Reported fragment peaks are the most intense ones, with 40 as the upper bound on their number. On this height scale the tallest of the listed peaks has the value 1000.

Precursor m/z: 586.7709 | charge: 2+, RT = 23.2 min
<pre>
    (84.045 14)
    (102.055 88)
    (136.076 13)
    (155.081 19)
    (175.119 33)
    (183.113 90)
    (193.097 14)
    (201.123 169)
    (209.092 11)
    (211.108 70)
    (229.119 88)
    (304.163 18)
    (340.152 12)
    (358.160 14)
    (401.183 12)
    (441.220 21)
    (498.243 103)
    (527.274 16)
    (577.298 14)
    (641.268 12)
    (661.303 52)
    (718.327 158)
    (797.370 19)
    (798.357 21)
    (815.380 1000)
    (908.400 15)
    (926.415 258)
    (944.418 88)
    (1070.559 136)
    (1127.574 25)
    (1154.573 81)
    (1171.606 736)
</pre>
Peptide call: EVEPGYGHER (almost certain)
Calculated monoisotopic mass: 1171.5258 Da
Precursor error: +1.2 ppm
Intensity explained: 66%
From protein: Adenylate cyclase type 1 (ADCY1, Q08828)
Organism: Homo sapiens
Observed mass: 1171.527 Da
Assigned peaks:
| m/z | ion |
|---|---|
| 84.045 | Imm-E-H2O |
| 102.055 | a_1 |
| 136.076 | Imm-Y |
| 155.081 | internal PG |
| 175.119 | y_1 |
| 201.123 | a_2 |
| 211.108 | b_2-H2O |
| 229.119 | b_2 |
| 304.163 | y_2 |
| 340.152 | b_3-H2O |
| 358.160 | b_3 |
| 441.220 | y_3 |
| 498.243 | y_4 |
| 641.268 | internal PGYGHE |
| 661.303 | y_5 |
| 718.327 | y_6 |
| 797.370 | y_7-H2O |
| 798.357 | y_7-NH3 |
| 815.380 | y_7 |
| 926.415 | y_8-H2O |
| 944.418 | y_8 |

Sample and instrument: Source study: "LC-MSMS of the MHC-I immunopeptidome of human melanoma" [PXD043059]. Sample from Homo sapiens. Experimental condition: extract: MHC class I immunoprecipitated peptides. The peptides were analyzed without enzymatic digestion. Spectrometer: orbitrap.